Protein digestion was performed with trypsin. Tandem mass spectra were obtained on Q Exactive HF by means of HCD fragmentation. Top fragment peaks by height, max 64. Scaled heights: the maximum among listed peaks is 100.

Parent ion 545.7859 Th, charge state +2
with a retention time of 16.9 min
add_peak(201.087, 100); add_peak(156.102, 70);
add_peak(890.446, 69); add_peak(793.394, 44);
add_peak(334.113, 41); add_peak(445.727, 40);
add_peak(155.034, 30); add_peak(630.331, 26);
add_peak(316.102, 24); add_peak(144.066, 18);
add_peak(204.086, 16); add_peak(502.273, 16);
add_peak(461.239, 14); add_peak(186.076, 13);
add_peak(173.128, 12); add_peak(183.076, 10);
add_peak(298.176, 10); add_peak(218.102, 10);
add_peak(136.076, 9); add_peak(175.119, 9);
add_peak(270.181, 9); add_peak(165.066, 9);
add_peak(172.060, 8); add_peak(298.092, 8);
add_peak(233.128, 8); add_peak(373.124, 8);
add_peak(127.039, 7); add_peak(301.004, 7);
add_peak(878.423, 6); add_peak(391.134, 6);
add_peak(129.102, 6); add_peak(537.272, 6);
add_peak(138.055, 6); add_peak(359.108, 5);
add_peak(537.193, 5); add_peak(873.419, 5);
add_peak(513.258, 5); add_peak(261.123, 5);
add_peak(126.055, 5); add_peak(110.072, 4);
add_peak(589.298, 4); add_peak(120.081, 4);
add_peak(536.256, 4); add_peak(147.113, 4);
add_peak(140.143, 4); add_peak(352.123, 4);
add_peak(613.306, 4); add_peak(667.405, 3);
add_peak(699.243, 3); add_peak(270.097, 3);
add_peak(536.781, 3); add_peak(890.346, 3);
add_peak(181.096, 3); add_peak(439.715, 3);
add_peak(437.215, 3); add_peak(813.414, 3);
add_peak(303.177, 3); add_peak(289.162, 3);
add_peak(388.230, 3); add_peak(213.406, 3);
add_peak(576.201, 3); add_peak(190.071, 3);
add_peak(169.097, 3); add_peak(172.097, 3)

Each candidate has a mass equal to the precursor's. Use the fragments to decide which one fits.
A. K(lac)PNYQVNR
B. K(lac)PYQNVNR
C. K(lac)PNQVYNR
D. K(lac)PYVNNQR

The answer is B. Count the b and y ions that match: 7 for A, 11 for B, 6 for C and 8 for D.

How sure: fairly confident
Fragment assignments: 136.076 Imm-Y | 173.128 a1+ | 175.119 y1+ | 270.181 a2+ | 289.162 y2+ | 298.176 b2+ | 388.230 y3+ | 437.215 y7-NH3++ | 445.727 y7++ | 461.239 b3+ | 502.273 y4+ | 536.781 precursor-H2O++ | 537.272 precursor-NH3++ | 589.298 b4+ | 613.306 y5-NH3+ | 630.331 y5+ | 793.394 y6+ | 873.419 y7-NH3+ | 890.446 y7+